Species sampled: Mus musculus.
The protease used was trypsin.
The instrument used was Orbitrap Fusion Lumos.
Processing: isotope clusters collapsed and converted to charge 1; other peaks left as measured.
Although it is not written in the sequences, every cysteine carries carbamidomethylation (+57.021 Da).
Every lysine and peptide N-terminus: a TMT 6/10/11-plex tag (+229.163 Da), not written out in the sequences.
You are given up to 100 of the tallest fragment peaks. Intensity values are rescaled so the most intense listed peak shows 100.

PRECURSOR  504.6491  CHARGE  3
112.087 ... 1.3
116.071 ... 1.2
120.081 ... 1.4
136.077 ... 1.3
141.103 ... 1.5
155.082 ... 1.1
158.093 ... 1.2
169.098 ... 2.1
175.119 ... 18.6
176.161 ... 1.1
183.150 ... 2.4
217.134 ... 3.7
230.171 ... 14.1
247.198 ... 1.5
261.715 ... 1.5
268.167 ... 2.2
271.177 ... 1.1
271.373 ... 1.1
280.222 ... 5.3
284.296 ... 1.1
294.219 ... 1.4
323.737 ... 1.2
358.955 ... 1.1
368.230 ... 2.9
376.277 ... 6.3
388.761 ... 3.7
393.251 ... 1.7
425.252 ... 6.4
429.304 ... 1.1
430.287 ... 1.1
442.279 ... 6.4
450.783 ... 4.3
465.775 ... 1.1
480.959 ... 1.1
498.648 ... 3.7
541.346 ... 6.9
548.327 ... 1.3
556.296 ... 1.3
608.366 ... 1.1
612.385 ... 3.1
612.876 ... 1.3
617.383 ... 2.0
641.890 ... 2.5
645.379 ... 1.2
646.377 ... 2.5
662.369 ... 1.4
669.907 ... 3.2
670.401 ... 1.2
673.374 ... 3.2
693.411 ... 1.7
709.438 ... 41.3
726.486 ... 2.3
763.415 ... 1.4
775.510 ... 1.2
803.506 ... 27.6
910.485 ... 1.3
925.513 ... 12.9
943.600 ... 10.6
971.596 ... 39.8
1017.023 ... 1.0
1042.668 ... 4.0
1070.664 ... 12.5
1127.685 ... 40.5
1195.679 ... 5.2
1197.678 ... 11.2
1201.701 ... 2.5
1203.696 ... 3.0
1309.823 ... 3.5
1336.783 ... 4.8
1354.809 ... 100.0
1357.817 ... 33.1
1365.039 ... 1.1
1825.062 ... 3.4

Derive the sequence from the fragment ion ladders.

At charge 3+, a precursor m/z of 504.6491 gives a neutral mass of 1510.925 Da.

y series, C-terminal end first, starting from the mass of water plus a proton (19.018):
y1 175.119: +156.101 = R
y ion 442.279: +267.160 = a stretch of undetermined residues
y ion 541.346: +99.067 = V
y ion 612.385: +71.039 = A
y ion 709.438: +97.053 = P
y ion 925.513: +216.075 = a gap that may be D + T, or E + S (this step gives no order)
End of the y ladder to MH+: 586.42 = K(+229.16) with the terminal +229.16

Take a proton (1.007) as the start and read the b series from the N-terminus:
b ion 803.506: +802.499 = a stretch of undetermined residues
b ion 971.596: +168.090 = a gap that may be A + P (this step gives no order)
b ion 1070.664: +99.068 = V
b ion 1127.685: +57.021 = G
Gap from the last b ion to MH+ - H2O: 366.24 = a stretch of undetermined residues

Given the precursor mass, the b ion at 1127.685 and the y ion at 175.119 break bonds that are 210.14 apart: a gap that may be L/I + P (this step gives no order)

Putting the steps together: K[gap 216.075]PAVG[gap 210.14]R. This is not a full sequence.

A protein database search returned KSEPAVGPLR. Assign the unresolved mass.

Gap 216.075 -> SE (216.075)
Gap 210.14 -> PL (210.137)
The whole peptide comes to 1510.924 Da, against 1510.925 measured.

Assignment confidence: 0.99
Ions assigned: 112.09 is Imm-R-NH3 | 141.10 is PA-CO internal | 155.08 is GP internal | 158.09 is y1-NH3+ | 169.10 is PA internal | 175.12 is y1+ | 230.17 is tag ion | 268.17 is PAV internal | 271.18 is y5++ | 294.22 is b1++ | 368.23 is y3-NH3+ | 393.25 is b3-H2O++ | 425.25 is y4-NH3+ | 442.28 is y4+ | 450.78 is b4++ | 498.65 is precursor-H2O+++ | 541.35 is y5+ | 612.39 is y6+ | 612.88 is b8++ | 709.44 is y7+ | 775.51 is a3+ | 803.51 is b3+ | 925.51 is y9+ | 943.60 is a5+ | 971.60 is b5+ | 1042.67 is a6+ | 1070.66 is b6+ | 1127.69 is b7+